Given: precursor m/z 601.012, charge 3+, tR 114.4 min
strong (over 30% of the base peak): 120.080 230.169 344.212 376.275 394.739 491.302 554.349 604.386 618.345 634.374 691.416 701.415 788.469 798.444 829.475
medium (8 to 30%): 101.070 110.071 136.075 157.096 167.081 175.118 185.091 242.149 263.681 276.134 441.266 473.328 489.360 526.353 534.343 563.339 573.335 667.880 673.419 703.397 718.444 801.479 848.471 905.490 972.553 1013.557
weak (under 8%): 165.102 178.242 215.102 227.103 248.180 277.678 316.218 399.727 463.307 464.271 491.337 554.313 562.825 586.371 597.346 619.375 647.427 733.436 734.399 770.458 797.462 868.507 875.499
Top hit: [TMT6plex]-NPLFQPSPSLN[Deamidated]K[TMT6plex]
Confidence in the match: 99%
Formula: C77[13C]8H135N17[15N]2O23; Matched intensity: 67%; Bonds covered: 11 of 11; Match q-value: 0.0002; Protein: 3-hydroxyacyl-CoA dehydrogenase (HADH, A0ABI7YAW0); Protein positions: 290-301; Order taken from the database: none
Annotation: 101.070 immonium Q; 120.080 immonium F; 157.096 PS-28 internal; 167.081 PS-18 internal; 185.091 PS internal; 230.169 cleaved tag; 276.134 FQ internal; 316.218 a1; 344.212 b1; 376.275 y1; 394.739 y5^2; 441.266 b2; 491.302 y2; 526.353 a3; 554.349 b3; 586.371 y3-18; 604.386 y3; 673.419 a4; 691.416 y4; 701.415 b4; 770.458 y5-18; 788.469 y5; 801.479 a5; 829.475 b5; 875.499 y6; 972.553 y7; 1013.557 b7

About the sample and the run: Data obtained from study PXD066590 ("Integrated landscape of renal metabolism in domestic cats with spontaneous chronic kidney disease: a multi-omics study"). Biological source: Felis catus. The sample: material: kidney cortex. Protein cleavage by trypsin. Note that the instrument was Orbitrap Fusion Lumos.